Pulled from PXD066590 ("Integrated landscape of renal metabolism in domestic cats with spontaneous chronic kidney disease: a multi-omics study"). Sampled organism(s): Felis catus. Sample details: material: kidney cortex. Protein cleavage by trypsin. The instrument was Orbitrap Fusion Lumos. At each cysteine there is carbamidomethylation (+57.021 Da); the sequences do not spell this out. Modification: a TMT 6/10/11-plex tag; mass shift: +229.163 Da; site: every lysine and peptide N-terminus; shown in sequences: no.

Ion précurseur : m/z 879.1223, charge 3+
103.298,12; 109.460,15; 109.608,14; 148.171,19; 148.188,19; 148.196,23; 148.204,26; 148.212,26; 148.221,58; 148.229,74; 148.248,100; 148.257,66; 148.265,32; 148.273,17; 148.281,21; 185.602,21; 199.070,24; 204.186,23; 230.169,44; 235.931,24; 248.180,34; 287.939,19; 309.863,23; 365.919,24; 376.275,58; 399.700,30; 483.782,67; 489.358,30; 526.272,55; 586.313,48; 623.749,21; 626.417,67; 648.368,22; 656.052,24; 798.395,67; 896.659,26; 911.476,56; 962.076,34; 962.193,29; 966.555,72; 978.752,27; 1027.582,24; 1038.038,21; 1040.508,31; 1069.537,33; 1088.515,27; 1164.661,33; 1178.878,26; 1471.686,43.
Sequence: NQNPDLTGLCEPTPQDHIK
Conf.: 99%
Not ruled out: n/a
Modified residues: only the fixed ones
Formula: C107[13C]8H185N29[15N]2O37S
Monoisotopic mass: 2634.3477 Da
Backbone bonds with an ion: 9 of 18
From protein: E3 ubiquitin-protein ligase CBL (CBL, A0ABI7YQU5)
Organism: Felis catus
Residues whose order the peaks leave open: N1-N3, P4-D5, T7-G8, L9-E11, P12-T13, P14-D16
Peak annotations: 230.169: whole tag; 376.275: y1+; 483.782: y6++; 489.358: y2+; 586.313: b3+; 626.417: y3+; 798.395: b5+; 911.476: b6+; 966.555: y6+; 1069.537: b8+; 1164.661: y8+